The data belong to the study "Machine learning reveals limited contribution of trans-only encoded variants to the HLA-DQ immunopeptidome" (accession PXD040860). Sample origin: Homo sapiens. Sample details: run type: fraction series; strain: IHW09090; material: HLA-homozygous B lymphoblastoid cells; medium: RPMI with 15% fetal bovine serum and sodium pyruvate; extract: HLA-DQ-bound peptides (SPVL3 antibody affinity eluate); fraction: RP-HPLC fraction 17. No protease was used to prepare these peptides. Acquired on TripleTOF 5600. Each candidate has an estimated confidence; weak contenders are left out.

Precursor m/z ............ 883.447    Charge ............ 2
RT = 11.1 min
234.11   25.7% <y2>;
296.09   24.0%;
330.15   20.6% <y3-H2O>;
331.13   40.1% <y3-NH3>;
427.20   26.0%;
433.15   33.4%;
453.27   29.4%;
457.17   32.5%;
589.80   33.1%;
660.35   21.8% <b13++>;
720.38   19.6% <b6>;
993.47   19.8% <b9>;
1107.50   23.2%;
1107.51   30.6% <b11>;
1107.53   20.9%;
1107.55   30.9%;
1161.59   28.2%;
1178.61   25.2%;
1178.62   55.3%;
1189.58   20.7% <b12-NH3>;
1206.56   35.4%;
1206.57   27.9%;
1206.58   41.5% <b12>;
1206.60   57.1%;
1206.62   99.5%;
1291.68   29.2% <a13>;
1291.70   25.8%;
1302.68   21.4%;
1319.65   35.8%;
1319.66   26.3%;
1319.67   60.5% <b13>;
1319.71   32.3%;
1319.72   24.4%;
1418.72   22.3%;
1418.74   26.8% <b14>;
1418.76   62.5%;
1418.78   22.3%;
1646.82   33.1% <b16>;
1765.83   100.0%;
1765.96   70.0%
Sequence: [+42.0106]-ALNKNHSEGGGVIVNNT
Match confidence: likely, 65%
Other contenders: ALNK[+42.0106]NHSEGGGVIVNNT (unlikely, 30%)
Too few site-determining ions to place the modification firmly.
Source protein: WW domain-binding protein 2 (WBP2, Q969T9)
Residues: 2-18
Precursor neutral mass: 1764.879 Da